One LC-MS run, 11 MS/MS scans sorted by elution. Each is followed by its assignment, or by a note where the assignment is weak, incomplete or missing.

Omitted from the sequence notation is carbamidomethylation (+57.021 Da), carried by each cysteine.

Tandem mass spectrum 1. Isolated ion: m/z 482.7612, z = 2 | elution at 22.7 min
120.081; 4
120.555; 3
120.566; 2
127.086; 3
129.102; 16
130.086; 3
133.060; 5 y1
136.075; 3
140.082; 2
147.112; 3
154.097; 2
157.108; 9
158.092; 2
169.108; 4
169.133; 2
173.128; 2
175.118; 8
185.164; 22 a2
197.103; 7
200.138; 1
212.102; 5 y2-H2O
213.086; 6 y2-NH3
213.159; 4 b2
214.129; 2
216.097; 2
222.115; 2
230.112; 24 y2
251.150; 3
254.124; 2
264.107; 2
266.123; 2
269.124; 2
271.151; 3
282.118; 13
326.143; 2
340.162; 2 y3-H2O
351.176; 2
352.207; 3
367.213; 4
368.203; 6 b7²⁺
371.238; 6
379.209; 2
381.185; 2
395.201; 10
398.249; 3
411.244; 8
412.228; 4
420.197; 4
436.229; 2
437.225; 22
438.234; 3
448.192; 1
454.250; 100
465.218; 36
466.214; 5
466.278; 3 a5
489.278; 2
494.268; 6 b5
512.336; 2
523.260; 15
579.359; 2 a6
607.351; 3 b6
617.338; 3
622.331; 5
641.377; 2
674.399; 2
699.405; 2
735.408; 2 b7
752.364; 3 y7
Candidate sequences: {"IVSGHLQPN": "65%"}

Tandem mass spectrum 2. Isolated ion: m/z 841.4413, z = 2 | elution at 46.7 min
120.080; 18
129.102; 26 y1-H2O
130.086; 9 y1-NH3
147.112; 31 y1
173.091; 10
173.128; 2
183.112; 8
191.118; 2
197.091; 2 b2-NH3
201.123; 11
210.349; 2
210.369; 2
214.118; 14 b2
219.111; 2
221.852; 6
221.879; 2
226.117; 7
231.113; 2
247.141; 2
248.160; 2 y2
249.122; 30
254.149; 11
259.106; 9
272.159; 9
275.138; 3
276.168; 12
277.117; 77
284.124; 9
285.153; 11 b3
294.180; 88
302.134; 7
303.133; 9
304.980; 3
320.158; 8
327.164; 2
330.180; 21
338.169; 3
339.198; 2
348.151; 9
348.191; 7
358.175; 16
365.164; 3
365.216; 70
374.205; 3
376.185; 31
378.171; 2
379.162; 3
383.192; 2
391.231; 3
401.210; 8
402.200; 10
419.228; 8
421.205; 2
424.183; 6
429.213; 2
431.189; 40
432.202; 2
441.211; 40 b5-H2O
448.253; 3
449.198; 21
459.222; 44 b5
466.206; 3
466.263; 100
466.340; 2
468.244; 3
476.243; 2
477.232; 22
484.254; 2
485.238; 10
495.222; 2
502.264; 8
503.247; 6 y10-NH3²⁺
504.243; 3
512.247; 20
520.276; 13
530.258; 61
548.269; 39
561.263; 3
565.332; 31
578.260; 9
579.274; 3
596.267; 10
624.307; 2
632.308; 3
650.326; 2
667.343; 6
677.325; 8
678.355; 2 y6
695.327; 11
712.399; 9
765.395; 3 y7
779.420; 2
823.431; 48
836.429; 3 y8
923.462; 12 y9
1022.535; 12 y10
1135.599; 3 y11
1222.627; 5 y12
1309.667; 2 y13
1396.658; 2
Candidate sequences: {"VNASSSIVSASSITETK selected as M+1": "80%"}

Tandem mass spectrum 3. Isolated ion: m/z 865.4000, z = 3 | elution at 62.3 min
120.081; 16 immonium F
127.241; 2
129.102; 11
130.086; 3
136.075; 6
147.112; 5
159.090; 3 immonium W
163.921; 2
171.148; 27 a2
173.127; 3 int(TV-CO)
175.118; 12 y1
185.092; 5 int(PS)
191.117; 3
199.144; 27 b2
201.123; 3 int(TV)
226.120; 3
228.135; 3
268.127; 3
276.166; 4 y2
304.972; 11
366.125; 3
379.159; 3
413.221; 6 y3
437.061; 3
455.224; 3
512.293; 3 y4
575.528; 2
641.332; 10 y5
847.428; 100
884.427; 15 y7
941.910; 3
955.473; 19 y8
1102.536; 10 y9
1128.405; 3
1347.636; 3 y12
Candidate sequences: {"VVEPSTVDTGTCSSAFAGWEVHTR selected as M+1": "90%"}
Matched intensity: 49%; Protein match: Zinc finger CCCH-type with G patch domain-containing protein (Zgpat, Q8VDM1); Residues whose order the peaks leave open: E3-C12, S13-A15, G18-W19

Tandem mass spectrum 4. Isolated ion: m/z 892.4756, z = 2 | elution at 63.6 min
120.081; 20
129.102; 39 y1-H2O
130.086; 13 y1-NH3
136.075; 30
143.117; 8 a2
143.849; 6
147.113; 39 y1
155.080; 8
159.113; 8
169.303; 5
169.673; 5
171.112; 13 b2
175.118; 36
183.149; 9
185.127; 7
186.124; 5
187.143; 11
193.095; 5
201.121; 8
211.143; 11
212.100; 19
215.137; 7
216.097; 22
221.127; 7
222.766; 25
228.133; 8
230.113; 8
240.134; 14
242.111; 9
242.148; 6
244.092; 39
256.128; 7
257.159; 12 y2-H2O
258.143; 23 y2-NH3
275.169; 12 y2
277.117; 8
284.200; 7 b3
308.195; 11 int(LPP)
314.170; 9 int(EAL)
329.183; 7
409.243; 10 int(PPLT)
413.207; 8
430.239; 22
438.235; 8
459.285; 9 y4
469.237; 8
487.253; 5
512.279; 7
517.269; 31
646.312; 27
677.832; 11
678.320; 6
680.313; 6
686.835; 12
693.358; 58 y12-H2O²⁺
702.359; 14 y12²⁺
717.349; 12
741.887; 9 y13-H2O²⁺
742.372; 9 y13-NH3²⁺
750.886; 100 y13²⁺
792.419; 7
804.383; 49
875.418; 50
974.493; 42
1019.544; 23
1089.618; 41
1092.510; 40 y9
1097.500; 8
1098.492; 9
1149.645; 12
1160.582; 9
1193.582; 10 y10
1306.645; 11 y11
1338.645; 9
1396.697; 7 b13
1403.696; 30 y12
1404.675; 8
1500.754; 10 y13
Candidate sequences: {"LGLPPLTPEQQEALQK + a sodium ion in place of a proton (+21.982 Da) (site open)": "90%"}
Protein match: Poly(U)-binding-splicing factor PUF60 (Puf60, Q3UEB3)

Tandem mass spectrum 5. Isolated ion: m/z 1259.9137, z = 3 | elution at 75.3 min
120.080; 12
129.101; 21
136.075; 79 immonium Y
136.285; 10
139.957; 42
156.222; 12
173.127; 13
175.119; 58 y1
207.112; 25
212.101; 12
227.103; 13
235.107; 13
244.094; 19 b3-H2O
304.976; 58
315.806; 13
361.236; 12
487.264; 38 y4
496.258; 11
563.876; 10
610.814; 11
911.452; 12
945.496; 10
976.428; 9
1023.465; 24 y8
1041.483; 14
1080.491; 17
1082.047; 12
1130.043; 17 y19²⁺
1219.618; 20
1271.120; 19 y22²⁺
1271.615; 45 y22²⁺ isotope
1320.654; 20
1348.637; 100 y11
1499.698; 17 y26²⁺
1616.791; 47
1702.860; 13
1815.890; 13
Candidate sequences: {"SSSIGSMESLEQPGQPTYEGHLLPIDQNMYPSQR selected as M+1": "55%"}

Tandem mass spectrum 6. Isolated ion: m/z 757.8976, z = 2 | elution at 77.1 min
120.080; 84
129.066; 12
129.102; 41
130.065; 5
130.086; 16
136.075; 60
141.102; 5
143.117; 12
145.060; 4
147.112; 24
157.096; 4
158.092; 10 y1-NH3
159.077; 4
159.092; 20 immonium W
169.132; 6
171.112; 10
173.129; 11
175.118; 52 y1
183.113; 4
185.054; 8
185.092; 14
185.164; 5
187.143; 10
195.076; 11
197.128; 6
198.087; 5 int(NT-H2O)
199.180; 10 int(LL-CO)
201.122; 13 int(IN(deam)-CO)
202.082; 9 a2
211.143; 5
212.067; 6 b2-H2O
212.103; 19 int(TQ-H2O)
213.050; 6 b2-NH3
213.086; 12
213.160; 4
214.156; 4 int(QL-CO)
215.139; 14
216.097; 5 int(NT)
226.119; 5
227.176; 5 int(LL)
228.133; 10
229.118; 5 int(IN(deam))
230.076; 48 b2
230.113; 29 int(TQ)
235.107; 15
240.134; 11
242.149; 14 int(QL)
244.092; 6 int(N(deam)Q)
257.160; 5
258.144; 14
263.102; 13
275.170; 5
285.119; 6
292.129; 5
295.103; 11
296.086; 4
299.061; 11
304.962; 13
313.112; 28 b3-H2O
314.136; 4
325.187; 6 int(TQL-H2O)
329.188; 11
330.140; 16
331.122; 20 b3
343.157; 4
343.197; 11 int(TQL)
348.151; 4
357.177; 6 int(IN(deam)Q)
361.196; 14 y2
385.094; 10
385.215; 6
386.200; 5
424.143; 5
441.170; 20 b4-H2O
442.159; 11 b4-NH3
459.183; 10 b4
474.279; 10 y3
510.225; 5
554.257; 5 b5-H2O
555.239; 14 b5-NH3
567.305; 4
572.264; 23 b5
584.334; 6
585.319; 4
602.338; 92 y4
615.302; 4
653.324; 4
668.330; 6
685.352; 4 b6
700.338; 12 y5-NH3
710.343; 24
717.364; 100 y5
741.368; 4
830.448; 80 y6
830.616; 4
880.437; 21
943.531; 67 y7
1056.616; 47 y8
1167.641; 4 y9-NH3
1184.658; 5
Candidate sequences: {"DNTQLLIN(deam)QLWR": "99%"}
Matched intensity: 56%; Protein match: Ribosome biogenesis regulatory protein homolog (Rrs1, Q9CYH6); Residues whose order the peaks leave open: D1-N2

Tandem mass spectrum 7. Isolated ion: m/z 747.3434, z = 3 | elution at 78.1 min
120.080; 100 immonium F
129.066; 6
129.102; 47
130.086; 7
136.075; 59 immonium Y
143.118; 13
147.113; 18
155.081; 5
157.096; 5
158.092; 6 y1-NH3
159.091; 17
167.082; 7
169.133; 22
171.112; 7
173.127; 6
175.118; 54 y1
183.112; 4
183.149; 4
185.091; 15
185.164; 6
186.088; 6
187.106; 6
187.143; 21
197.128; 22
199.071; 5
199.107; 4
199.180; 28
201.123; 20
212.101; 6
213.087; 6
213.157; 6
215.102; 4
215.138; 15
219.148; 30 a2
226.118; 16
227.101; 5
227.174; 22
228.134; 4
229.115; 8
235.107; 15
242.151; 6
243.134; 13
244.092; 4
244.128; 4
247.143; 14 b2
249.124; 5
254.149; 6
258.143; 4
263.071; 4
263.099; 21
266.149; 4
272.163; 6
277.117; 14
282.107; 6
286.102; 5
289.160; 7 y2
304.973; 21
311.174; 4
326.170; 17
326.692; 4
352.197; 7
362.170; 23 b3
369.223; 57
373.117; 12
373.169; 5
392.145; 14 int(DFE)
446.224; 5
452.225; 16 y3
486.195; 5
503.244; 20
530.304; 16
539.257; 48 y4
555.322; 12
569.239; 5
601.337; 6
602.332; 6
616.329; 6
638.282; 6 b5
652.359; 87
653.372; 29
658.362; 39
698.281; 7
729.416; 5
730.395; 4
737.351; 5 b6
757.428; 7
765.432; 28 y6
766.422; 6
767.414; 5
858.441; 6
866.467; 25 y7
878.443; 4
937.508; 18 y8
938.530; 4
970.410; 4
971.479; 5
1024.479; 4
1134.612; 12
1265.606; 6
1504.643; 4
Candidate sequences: {"VFDFEVSSEDM(ox)ATLLSYNR selected as M+1": "99%"}
Matched intensity: 32%; Protein match: Aldo-keto reductase family 1 member B1 (Akr1b1, P45376); Residues whose order the peaks leave open: V1-F2, F4-E5, S7-M11

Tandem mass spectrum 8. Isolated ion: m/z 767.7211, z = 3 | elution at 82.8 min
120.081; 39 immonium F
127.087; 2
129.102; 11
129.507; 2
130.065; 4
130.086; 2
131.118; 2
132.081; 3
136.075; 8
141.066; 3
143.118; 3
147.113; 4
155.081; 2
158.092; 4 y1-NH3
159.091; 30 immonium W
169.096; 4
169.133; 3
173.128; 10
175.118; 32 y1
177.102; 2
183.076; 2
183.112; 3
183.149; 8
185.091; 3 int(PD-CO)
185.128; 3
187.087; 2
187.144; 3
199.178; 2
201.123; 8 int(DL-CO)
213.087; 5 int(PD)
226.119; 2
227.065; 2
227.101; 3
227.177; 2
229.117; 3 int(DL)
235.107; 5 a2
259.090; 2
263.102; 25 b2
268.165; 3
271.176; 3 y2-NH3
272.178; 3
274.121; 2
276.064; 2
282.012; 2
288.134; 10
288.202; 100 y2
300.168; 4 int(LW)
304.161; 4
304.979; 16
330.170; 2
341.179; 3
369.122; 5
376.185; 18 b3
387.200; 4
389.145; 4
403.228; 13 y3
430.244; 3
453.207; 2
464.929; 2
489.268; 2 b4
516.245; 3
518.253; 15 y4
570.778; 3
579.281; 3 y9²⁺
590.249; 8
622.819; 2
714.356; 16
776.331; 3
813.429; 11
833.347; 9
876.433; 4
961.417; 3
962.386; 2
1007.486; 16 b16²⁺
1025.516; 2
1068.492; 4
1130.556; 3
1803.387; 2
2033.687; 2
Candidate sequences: {"FDLLWLIQDRPDRDN(deam)DLR": "90%"}
Matched intensity: 57%; Protein match: DNA replication licensing factor MCM7 (Mcm7, Q61881); Residues whose order the peaks leave open: F1-D2, W5-D9, R10-D14

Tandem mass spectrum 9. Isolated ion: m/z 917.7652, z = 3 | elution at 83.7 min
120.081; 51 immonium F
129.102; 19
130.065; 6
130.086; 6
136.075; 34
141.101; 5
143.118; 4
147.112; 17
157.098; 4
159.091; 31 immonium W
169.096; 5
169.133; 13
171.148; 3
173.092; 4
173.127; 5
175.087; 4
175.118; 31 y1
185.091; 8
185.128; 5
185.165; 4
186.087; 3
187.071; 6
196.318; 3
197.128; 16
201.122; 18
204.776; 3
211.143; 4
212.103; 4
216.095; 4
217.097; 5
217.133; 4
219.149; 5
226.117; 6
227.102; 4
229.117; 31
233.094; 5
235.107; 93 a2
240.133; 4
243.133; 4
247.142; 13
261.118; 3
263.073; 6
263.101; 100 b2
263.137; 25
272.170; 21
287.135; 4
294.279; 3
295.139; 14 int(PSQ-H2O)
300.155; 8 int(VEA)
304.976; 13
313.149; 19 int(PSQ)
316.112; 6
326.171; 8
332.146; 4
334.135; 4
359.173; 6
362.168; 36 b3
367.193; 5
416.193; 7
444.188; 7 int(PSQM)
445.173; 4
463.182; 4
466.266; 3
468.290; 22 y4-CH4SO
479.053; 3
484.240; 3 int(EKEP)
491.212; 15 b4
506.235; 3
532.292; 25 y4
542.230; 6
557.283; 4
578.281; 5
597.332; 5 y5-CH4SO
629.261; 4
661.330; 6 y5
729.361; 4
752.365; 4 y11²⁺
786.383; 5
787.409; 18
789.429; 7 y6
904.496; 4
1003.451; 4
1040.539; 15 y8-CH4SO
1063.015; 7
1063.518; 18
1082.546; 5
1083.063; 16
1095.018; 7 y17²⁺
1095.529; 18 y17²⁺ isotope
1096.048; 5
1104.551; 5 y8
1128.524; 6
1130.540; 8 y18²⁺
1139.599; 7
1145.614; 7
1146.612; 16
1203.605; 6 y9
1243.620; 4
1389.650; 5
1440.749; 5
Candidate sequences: {"DFVEAPSQMLENWVWEKEPLM(ox)R selected as M+1": "95%"}
Matched intensity: 48%; Protein match: Thimet oligopeptidase (Thop1, Q8C1A5); Residues whose order the peaks leave open: D1-F2, P6-E11, N12-W13, W15-E16, P19-M21

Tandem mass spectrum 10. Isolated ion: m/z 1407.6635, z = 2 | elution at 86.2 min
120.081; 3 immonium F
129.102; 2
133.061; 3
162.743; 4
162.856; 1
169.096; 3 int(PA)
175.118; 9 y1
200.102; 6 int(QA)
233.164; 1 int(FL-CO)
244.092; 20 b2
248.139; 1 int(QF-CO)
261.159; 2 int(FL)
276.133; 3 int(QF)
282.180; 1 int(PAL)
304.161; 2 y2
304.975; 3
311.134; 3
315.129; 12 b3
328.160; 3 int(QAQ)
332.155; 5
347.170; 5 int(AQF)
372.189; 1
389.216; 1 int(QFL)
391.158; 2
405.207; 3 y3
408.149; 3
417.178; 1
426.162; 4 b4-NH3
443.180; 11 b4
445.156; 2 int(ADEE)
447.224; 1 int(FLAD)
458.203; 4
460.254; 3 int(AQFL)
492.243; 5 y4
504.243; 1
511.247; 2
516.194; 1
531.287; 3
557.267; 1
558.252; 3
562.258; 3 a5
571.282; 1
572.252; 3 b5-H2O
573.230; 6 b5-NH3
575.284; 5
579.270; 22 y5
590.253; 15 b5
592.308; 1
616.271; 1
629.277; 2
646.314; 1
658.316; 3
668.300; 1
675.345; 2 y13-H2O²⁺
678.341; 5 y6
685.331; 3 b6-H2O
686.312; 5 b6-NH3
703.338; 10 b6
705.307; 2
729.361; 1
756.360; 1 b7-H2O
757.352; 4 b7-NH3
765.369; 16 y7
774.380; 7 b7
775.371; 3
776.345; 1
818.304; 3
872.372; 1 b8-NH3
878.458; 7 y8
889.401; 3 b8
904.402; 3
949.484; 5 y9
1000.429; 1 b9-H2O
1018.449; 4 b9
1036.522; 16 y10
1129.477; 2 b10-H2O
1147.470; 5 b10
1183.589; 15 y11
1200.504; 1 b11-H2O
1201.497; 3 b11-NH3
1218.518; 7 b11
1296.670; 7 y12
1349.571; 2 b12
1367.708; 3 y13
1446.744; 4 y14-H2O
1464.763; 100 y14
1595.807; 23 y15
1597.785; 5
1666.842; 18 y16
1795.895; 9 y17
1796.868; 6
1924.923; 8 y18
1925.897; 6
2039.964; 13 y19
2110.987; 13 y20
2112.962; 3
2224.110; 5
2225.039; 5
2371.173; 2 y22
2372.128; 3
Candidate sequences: {"DQAQFLADEEAMPALFSALSVSSTER selected as M+1": "99%"}
Matched intensity: 82%; Protein match: Scm polycomb group protein like 2 (Scml2, B1AVB3); Residues whose order the peaks leave open: D1-Q2

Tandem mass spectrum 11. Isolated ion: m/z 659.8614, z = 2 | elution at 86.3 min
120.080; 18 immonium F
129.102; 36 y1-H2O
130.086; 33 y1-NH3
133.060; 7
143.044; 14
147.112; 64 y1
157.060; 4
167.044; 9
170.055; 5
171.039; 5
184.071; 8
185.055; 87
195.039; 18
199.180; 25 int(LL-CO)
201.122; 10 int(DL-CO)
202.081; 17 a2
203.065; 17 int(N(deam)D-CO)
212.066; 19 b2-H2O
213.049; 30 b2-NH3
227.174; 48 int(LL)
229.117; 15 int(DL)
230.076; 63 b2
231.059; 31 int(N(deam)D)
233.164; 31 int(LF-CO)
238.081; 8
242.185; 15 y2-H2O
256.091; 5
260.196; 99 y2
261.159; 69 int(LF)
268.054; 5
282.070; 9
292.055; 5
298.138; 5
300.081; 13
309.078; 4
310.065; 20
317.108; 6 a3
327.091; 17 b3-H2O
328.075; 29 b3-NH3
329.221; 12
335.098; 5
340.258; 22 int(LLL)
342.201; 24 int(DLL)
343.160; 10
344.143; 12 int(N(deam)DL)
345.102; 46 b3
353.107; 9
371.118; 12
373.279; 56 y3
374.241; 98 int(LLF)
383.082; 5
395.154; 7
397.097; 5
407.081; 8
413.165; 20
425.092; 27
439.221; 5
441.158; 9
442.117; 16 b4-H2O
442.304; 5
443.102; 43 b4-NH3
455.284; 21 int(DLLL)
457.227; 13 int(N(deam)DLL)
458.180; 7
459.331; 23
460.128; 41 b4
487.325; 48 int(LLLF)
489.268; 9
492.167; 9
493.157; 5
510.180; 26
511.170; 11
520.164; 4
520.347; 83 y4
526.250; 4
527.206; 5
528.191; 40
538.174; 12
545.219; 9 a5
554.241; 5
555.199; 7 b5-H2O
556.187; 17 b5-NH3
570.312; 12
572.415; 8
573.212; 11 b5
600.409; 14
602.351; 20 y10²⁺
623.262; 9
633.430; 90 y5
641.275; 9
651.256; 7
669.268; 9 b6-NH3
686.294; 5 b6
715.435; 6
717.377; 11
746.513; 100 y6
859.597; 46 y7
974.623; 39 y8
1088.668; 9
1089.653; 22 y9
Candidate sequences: {"DNN(deam)DLLLFILK": "98%"}
Matched intensity: 72%; Protein match: DNA replication licensing factor MCM2 (Mcm2, P97310); Residues whose order the peaks leave open: none

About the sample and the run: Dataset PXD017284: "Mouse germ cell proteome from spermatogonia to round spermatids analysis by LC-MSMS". Origin (species): Mus musculus. Recorded for this sample: material: male germ cells; fraction: fraction 2. Peptides were generated by digestion with trypsin. Instrument: Q Exactive HF (fragmentation by HCD).